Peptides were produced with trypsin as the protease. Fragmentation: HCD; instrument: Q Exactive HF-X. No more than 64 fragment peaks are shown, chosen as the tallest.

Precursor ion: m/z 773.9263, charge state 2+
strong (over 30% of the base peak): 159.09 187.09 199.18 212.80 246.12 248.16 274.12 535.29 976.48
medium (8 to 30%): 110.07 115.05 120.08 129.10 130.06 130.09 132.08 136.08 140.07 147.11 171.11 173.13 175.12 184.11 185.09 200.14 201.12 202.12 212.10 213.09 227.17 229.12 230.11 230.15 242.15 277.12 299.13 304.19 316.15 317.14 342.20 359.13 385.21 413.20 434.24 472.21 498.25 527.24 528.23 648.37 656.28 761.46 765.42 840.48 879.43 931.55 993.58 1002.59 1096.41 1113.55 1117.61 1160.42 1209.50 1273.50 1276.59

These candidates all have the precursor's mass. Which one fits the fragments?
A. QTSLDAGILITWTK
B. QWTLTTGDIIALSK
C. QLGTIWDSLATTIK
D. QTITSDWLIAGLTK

QTSLDAGILITWTK, listed as A.

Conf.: confident
Peak assignments:
| m/z | ion |
|---|---|
| 147.11 | y1 +K |
| 248.16 | y2 +T |
| 434.24 | y3 +W |
| 535.29 | y4 +T |
| 648.37 | y5 +I |
| 761.46 | y6 +L |
| 931.55 | y8 +GI |
| 1002.59 | y9 +A |
| 1117.61 | y10 +D |
| 230.11 | b2 +QT |
| 317.14 | b3 +S |
| 129.10 | y1-18 |
| 130.09 | y1-17 |
| 230.15 | y2-18 |
| 212.10 | b2-18 |
| 213.09 | b2-17 |
| 299.13 | b3-18 |
| 413.20 | b4-17 |
| 527.24 | b5-18 |
| 528.23 | b5-17 |
| 656.28 | b7-17 |
| 202.12 | a2 |
| 765.42 | precursor-17^2 |
| 242.15 | internal-AGI |
| 316.15 | internal-SLD |
| 159.09 | imm. W |